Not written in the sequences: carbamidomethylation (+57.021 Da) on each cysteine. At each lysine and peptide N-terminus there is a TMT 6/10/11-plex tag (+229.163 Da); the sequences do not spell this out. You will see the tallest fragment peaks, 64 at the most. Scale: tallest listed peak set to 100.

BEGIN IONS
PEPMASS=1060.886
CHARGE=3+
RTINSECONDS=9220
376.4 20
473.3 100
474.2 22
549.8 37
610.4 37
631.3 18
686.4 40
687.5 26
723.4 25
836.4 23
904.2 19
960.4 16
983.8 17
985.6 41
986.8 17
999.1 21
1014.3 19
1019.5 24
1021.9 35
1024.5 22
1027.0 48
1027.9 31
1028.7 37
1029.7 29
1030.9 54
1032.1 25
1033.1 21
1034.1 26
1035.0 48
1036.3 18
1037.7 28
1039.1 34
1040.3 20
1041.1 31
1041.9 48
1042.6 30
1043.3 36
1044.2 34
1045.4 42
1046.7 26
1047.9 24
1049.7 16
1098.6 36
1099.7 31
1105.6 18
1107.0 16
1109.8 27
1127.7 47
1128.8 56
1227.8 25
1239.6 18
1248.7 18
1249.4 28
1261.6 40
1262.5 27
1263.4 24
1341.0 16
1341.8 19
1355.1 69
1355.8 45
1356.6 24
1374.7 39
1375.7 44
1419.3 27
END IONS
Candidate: DPEDQGNLYIGYTMQVGSFILHPK
ID confidence: 99%
Not ruled out: none close
Chemical formula: C139[13C]8H224N32[15N]2O42S
Calculated monoisotopic mass: 3179.6367 Da
Explained intensity: 36%
Bond coverage: 11 of 23
From protein: Integrin alpha-3 (ITGA3, P26006)
Species: Homo sapiens
Neutral mass: 3179.636 Da
Stretches of unproven order: D1-D4, Q5-N7, G11-V16, G17-S18, F19-I20
Labelled peaks: y1 at 376.4 | y2 at 473.3 | y3 at 610.4 | y4 at 723.4 | y6 at 983.8 | y8 at 1127.7 | y14++ at 904.2 | y15++ at 960.4 | y16++ at 1041.9 | b4 at 686.4 | b7 at 985.6 | b8 at 1098.6 | b9 at 1261.6 | b9++ at 631.3 | b10 at 1374.7 | b22++ at 1355.1 | y8-H2O at 1109.8 | y2 isotope at 474.2 | b7 isotope at 986.8 | b9 isotope at 1262.5

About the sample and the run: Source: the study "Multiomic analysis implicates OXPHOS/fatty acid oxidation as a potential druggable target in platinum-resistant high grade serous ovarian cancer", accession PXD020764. Source organism: Homo sapiens. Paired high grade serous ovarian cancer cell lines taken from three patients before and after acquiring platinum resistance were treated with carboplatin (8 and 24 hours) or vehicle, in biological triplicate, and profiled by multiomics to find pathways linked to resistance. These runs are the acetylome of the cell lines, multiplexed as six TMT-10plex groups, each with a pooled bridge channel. Sample conditions: material: cells; health: high grade serous ovarian cancer; extract: acetyl-lysine peptide enrichment (acetylome); multiplexed conditions: cell line pairs (platinum-sensitive and resistant), carboplatin 8 h, 24 h or vehicle, plus bridge channel. The sample was digested using trypsin. Fragment spectra were generated by CID and measured on Orbitrap Fusion. Fragment tolerance: 0.5 m/z.